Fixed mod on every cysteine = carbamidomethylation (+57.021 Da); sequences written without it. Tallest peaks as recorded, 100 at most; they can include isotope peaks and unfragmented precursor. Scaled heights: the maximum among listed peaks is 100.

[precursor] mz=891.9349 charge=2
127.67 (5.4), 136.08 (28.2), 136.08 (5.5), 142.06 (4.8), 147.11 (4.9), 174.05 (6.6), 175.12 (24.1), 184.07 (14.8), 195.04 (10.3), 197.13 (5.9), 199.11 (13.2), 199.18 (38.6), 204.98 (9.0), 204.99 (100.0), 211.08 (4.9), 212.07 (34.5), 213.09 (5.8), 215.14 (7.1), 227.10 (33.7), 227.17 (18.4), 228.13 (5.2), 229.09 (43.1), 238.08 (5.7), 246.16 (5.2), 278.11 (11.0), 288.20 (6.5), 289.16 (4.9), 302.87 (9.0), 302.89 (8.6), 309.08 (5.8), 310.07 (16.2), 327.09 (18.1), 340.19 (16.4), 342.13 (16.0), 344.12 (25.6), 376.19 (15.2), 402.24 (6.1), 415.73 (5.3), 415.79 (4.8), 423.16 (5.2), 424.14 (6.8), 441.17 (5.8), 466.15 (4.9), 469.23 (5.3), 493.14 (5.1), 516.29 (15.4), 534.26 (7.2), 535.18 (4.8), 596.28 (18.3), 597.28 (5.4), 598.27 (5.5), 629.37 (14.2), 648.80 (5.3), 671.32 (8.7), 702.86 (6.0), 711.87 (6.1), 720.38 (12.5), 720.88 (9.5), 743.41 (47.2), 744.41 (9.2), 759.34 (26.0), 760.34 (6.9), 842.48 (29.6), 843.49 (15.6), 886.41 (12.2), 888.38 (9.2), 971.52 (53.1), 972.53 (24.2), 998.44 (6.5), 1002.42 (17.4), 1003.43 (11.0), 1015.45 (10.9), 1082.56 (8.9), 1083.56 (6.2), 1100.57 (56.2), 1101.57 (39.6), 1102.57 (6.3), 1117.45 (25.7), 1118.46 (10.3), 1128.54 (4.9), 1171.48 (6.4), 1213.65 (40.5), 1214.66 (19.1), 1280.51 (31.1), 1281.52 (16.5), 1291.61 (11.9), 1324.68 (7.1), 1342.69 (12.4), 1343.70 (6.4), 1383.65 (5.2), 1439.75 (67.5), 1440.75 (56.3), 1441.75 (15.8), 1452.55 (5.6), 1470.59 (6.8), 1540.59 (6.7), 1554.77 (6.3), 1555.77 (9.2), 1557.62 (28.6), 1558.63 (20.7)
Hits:
1. NNDPELEEVNLNNIR	0.99
Modified residues: none
Elemental formula: C73H119N23O29
Precursor error: +0.5 ppm
Matched intensity: 56%
Bond coverage: 13 of 14
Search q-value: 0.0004
Stretches of unproven order: none
Peak labels: 1439.75 y12+, 1440.75 y12+ iso1, 1100.57 y9+, 971.52 y8+, 743.41 y6+, 229.09 b2+, 1213.65 y10+, 1101.57 y9+ iso1, 212.07 b2-NH3+, 227.10 internal-PE, 842.48 y7+, 344.12 b3+, 972.53 y8+ iso1, 175.12 y1+, 1214.66 y10+ iso1, 327.09 b3-NH3+, 340.19 internal-PEL, 342.13 internal-DPE, 1441.75 y12+ iso2, 843.49 y7+ iso1, 516.29 y4+, 629.37 y5+, 199.11 internal-PE-CO, 720.38 y12++, 1342.69 y11+, 720.88 y12++ iso1, 744.41 y6+ iso1, 1555.77 y13+ iso1, 1082.56 y9-H2O+, 1324.68 y11-H2O+, 424.14 b4-NH3+, 288.20 y2+, 1343.70 y11+ iso1, 1554.77 y13+, 1102.57 y9+ iso2, 1083.56 y9-H2O+ iso1, 402.24 y3+, 711.87 y12-NH3++, 441.17 b4+, 213.09 internal-DP, 598.27 internal-PELEE, 469.23 internal-PELE, 228.13 internal-NL, 423.16 b4-H2O+, 211.08 b2-H2O+

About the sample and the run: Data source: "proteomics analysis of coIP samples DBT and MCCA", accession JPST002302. Organism: Mus musculus. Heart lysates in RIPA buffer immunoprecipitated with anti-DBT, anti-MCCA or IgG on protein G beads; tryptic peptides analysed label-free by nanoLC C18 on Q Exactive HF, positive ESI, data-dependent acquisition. Sample details: treatment: anti-MCCA antibody pull-down. Proteolysis was carried out with trypsin. Peptide fragmentation: HCD.